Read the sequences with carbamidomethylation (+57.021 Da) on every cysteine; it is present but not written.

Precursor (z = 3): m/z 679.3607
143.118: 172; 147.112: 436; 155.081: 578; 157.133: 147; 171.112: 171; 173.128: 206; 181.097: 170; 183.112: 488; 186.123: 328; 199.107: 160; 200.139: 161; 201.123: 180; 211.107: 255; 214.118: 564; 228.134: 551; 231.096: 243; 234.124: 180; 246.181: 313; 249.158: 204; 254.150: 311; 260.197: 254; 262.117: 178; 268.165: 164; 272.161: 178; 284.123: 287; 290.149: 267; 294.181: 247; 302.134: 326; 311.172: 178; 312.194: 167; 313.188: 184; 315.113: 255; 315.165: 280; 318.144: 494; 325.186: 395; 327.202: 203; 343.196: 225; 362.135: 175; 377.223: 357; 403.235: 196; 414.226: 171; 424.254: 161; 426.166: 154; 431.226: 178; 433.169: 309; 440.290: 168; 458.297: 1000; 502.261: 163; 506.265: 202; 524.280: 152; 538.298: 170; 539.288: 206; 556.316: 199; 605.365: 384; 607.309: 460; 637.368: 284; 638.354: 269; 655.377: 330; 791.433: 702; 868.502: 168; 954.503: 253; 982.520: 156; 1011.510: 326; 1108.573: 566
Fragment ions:
147.112,y1
246.181,y2
377.223,y3
506.265,y4
607.309,y5
791.433,y7
954.503,y8
1011.510,y9
1108.573,y10
343.196,b4
556.316,b6
655.377,b7
325.186,b4-H2O
424.254,b5-H2O
538.298,b6-H2O
539.288,b6-NH3
637.368,b7-H2O
638.354,b7-NH3
254.150,internal GIT-H2O
272.161,internal GIT
284.123,internal ATE-H2O
302.134,internal ATE
313.188,internal VNV
315.113,internal CPG
315.165,internal TVN
318.144,internal PGY
327.202,internal NVI
362.135,internal TEM
431.226,internal PGYI
Best hit: AGITVNVICPGYIATEMVK
Probability correct: 0.90
Modifications: only the fixed ones
Chemical formula: C90H150N22O27S2
Monoisotopic mass: 2035.0482 Da
Error: +5.9 ppm
Backbone bonds with an ion: 12 of 18
Measured neutral mass: 2035.060 Da

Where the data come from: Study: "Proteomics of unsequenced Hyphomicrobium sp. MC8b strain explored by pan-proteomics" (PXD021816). The sample was prepared from Hyphomicrobium sp. MC8b. Sample details: strain: MC8b; material: cells; medium: mineral minimal medium; time: exponential phase; genome: PRJEB40967. Proteins were proteolysed with trypsin. Spectra were acquired on Q Exactive HF.